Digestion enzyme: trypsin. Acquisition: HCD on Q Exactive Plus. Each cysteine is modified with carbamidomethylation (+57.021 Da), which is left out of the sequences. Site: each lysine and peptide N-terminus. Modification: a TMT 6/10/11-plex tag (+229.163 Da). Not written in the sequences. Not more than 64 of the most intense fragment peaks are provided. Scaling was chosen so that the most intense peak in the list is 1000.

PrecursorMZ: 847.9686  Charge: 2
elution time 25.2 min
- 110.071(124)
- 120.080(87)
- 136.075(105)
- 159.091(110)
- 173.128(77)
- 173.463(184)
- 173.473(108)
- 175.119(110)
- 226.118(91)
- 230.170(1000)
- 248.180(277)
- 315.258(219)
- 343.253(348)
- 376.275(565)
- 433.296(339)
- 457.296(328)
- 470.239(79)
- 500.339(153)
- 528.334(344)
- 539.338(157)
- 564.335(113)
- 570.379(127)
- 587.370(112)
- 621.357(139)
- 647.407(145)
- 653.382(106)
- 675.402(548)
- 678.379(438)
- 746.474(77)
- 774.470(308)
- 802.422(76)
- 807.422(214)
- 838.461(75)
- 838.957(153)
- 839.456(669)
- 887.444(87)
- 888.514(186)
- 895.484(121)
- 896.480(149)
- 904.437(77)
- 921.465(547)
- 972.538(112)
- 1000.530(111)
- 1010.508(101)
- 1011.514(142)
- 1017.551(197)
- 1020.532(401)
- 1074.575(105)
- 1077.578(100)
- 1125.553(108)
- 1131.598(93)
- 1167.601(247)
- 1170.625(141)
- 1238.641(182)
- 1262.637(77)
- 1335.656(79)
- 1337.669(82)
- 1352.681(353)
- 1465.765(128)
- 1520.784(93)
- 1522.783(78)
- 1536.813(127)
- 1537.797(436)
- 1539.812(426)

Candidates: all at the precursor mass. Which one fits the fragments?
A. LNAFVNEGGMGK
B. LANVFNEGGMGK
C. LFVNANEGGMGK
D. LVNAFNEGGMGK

Option A: LNAFVNEGGMGK. b and y ion matches: 21 for A, 17 for B, 15 for C and 15 for D.

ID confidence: 99%
What each peak is: cleaved tag = 230.170; prec-NH3++ = 839.456; y1 = 376.275; b4 = 675.402; y7 = 921.465; y5 = 678.379; y8 = 1020.532; y11 = 1352.681; b1 = 343.253; b3 = 528.334; y2 = 433.296; b2 = 457.296; b5 = 774.470; y9 = 1167.601; a1 = 315.258; y6 = 807.422; b7 = 1017.551; b6 = 888.514; y10 = 1238.641; a3 = 500.339; prec-H2O++ = 838.957; a4 = 647.407; y4 = 621.357; y3 = 564.335; b7-NH3 = 1000.530; b8 = 1074.575; b9 = 1131.598; imm(F) = 120.080; y11-NH3 = 1335.656; b10 = 1262.637; y7-NH3 = 904.437; a5 = 746.474